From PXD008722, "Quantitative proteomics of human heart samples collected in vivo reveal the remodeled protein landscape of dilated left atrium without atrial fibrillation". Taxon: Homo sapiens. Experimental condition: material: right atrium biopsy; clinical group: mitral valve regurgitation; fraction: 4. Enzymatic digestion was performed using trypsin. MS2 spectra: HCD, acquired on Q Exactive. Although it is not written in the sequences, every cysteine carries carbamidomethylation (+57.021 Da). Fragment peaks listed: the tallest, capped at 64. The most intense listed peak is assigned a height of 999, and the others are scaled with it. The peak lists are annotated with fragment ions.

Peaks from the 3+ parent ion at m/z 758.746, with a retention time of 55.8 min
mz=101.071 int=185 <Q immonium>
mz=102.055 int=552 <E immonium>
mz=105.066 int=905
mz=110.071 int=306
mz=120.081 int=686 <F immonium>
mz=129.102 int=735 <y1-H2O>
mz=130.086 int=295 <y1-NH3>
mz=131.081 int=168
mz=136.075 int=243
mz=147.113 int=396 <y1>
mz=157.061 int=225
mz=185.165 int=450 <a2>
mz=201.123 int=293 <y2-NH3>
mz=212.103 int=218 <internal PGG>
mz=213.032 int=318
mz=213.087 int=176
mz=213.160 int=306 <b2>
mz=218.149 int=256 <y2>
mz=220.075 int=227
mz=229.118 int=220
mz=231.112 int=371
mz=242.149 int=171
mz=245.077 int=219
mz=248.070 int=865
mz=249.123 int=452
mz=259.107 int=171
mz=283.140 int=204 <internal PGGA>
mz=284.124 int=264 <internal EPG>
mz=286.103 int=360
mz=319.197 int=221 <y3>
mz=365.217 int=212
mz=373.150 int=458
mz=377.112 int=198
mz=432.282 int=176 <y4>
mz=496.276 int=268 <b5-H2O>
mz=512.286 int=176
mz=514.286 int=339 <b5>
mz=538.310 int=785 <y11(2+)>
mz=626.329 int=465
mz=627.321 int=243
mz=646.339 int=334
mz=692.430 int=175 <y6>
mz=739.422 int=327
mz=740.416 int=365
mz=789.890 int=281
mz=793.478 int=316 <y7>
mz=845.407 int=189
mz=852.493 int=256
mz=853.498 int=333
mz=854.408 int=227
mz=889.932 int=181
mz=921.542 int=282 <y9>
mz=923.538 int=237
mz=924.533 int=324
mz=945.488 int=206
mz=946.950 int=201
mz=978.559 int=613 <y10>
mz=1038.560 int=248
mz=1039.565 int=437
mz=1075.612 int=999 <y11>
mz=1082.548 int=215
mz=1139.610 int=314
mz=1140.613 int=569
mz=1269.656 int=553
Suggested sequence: LVETAIQSLDEPGGATFLLTAK
Reliability: confident, 99%
Modifications: none | Calculated monoisotopic mass: 2273.2155 Da | Intensity explained: 41% | From protein: E3 ubiquitin-protein ligase TRIM63 (TRIM63, Q969Q1) | Species: Homo sapiens | Observed mass: 2273.216 Da | Order taken from the database: L1-V2, E3-A5, I6-E11, G14-A15, F17-L18
Another precursor seems to contribute: SCETDALINFFAK (2+), giving b2 248.070, y3 365.217, b3 377.112, y4 512.286, y5 626.329, y7 852.493, y8 923.538, y9 1038.560, y10 1139.610